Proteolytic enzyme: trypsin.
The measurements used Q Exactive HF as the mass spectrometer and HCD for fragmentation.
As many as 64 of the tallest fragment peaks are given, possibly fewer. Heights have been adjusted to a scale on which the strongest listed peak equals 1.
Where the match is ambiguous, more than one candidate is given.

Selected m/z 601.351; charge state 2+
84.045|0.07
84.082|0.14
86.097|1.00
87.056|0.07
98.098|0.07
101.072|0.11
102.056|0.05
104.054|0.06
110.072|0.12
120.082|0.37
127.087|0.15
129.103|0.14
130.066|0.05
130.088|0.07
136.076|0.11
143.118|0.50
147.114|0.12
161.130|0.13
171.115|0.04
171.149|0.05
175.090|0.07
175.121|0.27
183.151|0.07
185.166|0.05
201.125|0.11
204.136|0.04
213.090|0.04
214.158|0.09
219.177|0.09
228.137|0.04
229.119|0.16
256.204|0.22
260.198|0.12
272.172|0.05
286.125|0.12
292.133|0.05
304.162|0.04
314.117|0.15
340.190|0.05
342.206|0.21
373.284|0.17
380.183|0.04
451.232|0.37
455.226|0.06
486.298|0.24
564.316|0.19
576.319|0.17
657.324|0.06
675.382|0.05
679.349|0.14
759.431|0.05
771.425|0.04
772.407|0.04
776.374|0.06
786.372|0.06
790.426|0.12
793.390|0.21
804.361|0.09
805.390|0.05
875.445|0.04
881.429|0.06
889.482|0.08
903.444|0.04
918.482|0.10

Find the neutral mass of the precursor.
The neutral mass is 1200.687 Da, from (m/z − 1.00728) × 2.

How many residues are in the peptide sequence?
10 amino acid residues.

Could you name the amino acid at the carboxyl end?
K, that is, lysine.

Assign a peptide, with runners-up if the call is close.
[Carbamidomethyl]-ILFDGIPLEK
P(correct): 85%
Other contenders: anything else (confidence 15%)

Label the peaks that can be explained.
84.045: immonium E-H2O; 84.082: immonium K-NH3; 86.097: immonium L/I; 102.056: immonium E; 120.082: immonium F; 129.103: y1-H2O; 130.088: y1-NH3; 143.118: a1; 147.114: y1; 171.115: b1; 256.204: a2; 340.190: internal PLE; 451.232: y8-NH3 2+; 486.298: y4; 771.425: y7; 918.482: y8

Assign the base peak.
The ion observed at m/z 86.097 is immonium L/I. It represents the immonium ion of leucine or isoleucine.

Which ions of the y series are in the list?
y1, y4, y7 and y8.

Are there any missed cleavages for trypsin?
None were missed.